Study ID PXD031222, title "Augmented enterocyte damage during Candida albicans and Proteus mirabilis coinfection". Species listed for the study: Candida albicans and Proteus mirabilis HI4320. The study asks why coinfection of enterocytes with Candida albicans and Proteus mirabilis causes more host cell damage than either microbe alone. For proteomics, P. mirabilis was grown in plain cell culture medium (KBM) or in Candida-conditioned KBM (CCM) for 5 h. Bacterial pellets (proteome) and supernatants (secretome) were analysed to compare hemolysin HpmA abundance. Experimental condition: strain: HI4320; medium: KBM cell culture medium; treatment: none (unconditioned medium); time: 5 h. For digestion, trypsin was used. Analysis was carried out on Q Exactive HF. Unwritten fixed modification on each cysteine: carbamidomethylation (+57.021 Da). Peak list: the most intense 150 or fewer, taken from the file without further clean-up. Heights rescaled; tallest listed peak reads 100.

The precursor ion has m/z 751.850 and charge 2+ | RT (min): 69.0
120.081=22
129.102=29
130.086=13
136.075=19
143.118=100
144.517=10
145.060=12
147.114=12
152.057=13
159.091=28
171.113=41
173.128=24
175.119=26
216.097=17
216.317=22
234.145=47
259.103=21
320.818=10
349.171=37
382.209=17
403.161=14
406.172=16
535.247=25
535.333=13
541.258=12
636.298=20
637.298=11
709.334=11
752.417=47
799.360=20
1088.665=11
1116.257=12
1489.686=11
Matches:
1. AVSGNFQYTWDSK - 99%
PTMs: none | Chemical formula: C68H95N17O22 | Calculated monoisotopic mass: 1501.6838 Da | Matched intensity: 65% | Bonds covered: 7 of 12 | Source protein: Secreted 5'-nucleotidase (PMI0047, B4F2Y3) | Protein positions: 448-460 | Measured neutral mass: 1501.685 Da | Order not fixed by the main ion series: A1-V2, S3-Q7
Marked peaks: 120.08 F immonium | 129.10 y1-H2O | 130.09 y1-NH3 | 136.08 Y immonium | 143.12 a2 | 145.06 SG internal | 147.11 y1 | 159.09 W immonium | 171.11 b2 | 234.15 y2 | 259.10 SGN internal | 349.17 y3 | 403.16 TWD internal | 406.17 SGNF internal | 535.25 y4 | 636.30 y5 | 637.30 y5 isotope | 799.36 y6